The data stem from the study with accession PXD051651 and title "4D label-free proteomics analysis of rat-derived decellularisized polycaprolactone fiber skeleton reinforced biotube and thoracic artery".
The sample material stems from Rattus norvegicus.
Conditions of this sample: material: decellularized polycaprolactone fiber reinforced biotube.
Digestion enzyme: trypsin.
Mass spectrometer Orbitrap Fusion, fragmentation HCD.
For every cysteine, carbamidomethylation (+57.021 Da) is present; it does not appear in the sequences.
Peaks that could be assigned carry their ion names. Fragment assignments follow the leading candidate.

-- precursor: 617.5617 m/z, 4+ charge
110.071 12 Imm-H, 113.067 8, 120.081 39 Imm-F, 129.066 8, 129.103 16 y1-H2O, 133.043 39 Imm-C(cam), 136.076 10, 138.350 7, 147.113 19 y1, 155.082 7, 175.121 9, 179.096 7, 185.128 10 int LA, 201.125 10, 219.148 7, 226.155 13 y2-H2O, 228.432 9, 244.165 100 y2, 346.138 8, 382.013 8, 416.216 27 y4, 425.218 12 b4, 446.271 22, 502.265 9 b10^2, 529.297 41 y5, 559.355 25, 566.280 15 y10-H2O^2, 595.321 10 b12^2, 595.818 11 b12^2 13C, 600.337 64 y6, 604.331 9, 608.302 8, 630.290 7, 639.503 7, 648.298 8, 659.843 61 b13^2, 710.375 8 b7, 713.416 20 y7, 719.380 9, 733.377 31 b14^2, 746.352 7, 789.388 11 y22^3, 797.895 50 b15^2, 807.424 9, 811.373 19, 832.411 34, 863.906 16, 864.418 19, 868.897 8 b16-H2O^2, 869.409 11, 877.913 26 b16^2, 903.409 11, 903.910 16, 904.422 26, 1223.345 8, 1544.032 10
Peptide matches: {"TSVHSVVVGHSVEFECLALGDPK": "99%"}
Chemical formula: C108H171N29O35S
Calculated mass: 2466.2213 Da
Error: -1.5 ppm
Share of listed intensity explained: 63%
Neutral mass: 2466.218 Da